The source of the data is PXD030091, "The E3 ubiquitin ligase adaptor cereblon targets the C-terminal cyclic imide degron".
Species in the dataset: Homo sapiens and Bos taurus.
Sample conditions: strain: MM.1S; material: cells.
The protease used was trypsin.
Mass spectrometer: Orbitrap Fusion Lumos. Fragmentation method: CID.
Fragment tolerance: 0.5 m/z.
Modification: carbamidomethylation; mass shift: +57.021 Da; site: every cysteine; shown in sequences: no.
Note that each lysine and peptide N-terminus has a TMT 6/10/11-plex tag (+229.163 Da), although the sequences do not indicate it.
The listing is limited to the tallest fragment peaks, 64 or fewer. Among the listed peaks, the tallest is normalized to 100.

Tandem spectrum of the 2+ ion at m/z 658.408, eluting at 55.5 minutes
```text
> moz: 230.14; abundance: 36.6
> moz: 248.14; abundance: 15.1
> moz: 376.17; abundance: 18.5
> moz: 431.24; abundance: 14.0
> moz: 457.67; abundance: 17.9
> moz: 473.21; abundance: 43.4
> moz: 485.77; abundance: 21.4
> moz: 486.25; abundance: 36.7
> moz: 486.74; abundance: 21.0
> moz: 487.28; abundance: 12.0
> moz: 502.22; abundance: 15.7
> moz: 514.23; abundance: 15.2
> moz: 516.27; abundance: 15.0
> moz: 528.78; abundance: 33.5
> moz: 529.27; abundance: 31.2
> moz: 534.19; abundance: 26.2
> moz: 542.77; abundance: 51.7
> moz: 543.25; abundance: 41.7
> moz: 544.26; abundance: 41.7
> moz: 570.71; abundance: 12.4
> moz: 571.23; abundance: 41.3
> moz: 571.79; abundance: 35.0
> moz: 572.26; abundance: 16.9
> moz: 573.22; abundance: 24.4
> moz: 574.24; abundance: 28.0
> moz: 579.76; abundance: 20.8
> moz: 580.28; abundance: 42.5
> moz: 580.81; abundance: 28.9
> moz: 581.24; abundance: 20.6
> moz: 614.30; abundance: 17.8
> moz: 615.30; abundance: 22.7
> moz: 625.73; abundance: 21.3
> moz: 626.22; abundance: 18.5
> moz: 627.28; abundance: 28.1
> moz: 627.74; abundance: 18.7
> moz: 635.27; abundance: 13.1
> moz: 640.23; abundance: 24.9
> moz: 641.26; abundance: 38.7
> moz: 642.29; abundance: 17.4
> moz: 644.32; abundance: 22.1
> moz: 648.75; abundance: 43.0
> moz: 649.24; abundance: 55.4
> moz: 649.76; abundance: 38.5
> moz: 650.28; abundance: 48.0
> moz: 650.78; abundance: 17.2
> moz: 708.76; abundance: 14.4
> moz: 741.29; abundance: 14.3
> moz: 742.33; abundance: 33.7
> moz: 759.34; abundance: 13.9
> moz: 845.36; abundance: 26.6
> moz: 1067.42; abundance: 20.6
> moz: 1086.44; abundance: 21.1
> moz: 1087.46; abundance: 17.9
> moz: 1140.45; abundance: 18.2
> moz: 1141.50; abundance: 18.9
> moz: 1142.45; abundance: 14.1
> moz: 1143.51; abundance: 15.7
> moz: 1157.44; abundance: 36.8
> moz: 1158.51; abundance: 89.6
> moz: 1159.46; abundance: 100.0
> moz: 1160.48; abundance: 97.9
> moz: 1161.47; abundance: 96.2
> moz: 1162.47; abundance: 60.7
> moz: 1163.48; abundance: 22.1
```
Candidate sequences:
  RGTPTTPK 0.90
Modifications: only the fixed ones
Share of listed intensity explained: 15%
Cleavages seen: 5 of 7
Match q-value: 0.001
Measured neutral mass: 1314.801 Da
Identified fragments: 376.17 y1 | 473.21 y2 | 516.27 a3 | 544.26 b3 | 574.24 y3 | 641.26 b4 | 642.29 b4 M+1 | 649.24 parent-H2O++ | 742.33 b5